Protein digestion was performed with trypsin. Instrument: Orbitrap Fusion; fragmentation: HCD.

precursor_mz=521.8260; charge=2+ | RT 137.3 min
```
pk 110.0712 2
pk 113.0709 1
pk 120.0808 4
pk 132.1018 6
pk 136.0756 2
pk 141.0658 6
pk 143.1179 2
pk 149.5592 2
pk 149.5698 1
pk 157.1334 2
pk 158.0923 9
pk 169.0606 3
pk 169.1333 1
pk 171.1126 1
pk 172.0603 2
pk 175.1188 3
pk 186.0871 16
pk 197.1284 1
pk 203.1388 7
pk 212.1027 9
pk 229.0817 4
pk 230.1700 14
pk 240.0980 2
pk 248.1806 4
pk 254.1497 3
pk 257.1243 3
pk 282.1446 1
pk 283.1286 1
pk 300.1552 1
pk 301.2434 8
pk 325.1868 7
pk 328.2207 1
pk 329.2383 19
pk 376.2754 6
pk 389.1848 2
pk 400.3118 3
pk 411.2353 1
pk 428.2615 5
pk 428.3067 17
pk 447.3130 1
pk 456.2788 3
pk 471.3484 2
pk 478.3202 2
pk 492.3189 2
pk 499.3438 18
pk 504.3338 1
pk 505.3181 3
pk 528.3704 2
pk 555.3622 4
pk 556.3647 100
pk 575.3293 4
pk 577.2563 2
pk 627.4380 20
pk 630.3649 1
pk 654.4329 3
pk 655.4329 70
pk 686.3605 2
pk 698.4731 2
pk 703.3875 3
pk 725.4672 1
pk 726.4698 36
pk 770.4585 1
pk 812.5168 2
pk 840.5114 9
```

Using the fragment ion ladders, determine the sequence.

Precursor m/z 521.8260 at 2+ works out to 1041.637 Da neutral mass.

We read the b series from the N-terminus, starting from a proton (1.007):
b1 329.2383: +328.2310 = V with the terminal +229.16
b2 428.3067: +99.0684 = V
b3 499.3438: +71.0371 = A
b4 556.3647: +57.0209 = G
b5 655.4329: +99.0682 = V
b6 726.4698: +71.0369 = A
b7 840.5114: +114.0416 = N
Taking water and the last b ion from MH+ leaves 184.12 = a gap that may be A + L/I (this step gives no order)

So far the sequence reads [TMT6plex]-VVAGVAN(184.12 Da), with masses in place of the unread parts.

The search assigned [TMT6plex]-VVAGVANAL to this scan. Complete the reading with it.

AL weighs 184.121, for the gap of 184.12.
Its calculated mass is 1041.639 Da, and the precursor gives 1041.637.

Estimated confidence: 99%
Peak assignments: 556.3647 -> b4; 655.4329 -> b5; 726.4698 -> b6; 627.4380 -> a5; 329.2383 -> b1; 499.3438 -> b3; 428.3067 -> b2; 186.0871 -> int AN; 230.1700 -> tag ion; 158.0923 -> int AN-CO; 840.5114 -> b7; 301.2434 -> a1; 203.1388 -> y2; 132.1018 -> y1; 400.3118 -> a2; 257.1243 -> int ANA; 528.3704 -> a4; 143.1179 -> int VA-CO; 698.4731 -> a6; 471.3484 -> a3; 812.5168 -> a7; 300.1552 -> y3-NH3; 171.1126 -> int VA